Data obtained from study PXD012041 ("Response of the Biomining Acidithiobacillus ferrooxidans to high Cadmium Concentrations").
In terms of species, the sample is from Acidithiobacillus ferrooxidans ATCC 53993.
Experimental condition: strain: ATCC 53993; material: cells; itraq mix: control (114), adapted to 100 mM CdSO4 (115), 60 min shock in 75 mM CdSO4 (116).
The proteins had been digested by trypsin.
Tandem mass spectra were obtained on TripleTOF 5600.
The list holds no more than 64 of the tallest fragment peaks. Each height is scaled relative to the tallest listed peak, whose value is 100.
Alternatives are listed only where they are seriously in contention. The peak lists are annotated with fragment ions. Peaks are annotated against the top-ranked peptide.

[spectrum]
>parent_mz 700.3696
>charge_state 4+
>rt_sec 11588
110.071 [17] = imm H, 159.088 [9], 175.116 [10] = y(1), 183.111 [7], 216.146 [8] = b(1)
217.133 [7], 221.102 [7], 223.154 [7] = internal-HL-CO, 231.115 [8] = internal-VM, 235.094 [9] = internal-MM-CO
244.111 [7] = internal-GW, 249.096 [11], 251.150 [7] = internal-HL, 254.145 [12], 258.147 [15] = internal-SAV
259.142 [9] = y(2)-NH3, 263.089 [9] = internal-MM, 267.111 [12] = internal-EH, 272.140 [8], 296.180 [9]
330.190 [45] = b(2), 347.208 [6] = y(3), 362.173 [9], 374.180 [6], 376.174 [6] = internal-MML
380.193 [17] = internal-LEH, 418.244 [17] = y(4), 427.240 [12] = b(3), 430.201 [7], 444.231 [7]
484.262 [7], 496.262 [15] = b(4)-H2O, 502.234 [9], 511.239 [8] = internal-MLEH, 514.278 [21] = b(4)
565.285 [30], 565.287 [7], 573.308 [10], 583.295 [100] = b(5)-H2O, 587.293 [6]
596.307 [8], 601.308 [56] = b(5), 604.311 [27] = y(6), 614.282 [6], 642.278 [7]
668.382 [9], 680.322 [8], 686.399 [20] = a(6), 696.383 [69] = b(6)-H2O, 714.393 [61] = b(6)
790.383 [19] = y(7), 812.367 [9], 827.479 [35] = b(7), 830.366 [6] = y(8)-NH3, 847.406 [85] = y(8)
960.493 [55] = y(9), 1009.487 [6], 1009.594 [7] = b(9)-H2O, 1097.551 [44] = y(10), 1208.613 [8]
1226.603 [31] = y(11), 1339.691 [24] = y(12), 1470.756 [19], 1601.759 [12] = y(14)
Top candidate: [iTRAQ4plex]-ANPSSLILSAVMMLEHLGWGEAATR - 0.99
PTMs: an iTRAQ 4-plex tag on the N-terminus | Formula: C120[13C]3H200N33[15N]O36S2 | Calculated monoisotopic mass: 2797.4377 Da | Intensity explained: 79% | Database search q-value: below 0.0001 | Source protein: Isocitrate dehydrogenase [NADP] (DN052_06110, A0A2W1KUY0) | Residues: 363-387 | Measured neutral mass: 2797.449 Da | Stretches of unproven order: L8-V11, G20-E21, A23-T24